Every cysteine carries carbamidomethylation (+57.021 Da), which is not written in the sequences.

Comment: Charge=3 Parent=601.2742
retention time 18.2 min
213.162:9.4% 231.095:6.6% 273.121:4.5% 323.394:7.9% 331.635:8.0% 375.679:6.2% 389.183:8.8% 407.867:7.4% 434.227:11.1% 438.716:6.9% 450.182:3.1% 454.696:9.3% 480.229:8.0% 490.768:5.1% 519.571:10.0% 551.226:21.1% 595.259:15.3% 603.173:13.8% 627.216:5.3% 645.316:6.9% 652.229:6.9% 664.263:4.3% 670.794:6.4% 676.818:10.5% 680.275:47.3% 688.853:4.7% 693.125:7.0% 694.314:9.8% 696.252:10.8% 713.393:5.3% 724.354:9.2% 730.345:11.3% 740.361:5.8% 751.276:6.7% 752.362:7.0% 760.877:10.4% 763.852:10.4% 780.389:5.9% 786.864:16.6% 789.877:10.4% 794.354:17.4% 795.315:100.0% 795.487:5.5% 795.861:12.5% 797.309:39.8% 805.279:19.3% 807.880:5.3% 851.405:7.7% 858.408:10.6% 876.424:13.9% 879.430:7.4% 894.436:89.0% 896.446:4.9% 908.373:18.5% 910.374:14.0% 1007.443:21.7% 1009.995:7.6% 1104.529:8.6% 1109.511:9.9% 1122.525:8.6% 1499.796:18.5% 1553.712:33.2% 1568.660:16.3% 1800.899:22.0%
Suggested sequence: DVQDHVTVIDETCDR (0.99)
Mods: only the fixed ones
Molecular formula: C72H116N22O30S
Monoisotopic mass: 1800.7948 Da
Precursor error: +3.3 ppm
Bonds covered: 7 of 14
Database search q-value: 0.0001
Measured neutral mass: 1800.801 Da
Order not fixed by the main ion series: D1-V2, Q3-V6, I9-D10, C13-R15
Peak identities:
m/z 273.121: y2-NH3
m/z 331.635: y5-H2O²⁺
m/z 389.183: b7-H2O²⁺
m/z 438.716: b8-H2O²⁺
m/z 450.182: y3
m/z 454.696: y7²⁺
m/z 551.226: y4
m/z 595.259: precursor-H2O³⁺
m/z 676.818: b12²⁺
m/z 680.275: y5
m/z 694.314: b6
m/z 794.354: y13²⁺
m/z 876.424: b8-H2O
m/z 894.436: b8
m/z 908.373: y7
m/z 1007.443: y8
m/z 1104.529: b10-H2O
m/z 1122.525: b10

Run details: The sample comes from Phytophthora nicotianae. Sample conditions: material: zoospore flagella membrane fraction; time: zoospore stage; medium: V8 liquid medium, then 2% water agar for 7 days, zoospores released in water; extract: membrane-enriched (Mem-PER), SDS-PAGE gel band in-gel tryptic digest. The peptides come from proteins digested with trypsin. Measurements were performed with timsTOF Pro as the instrument.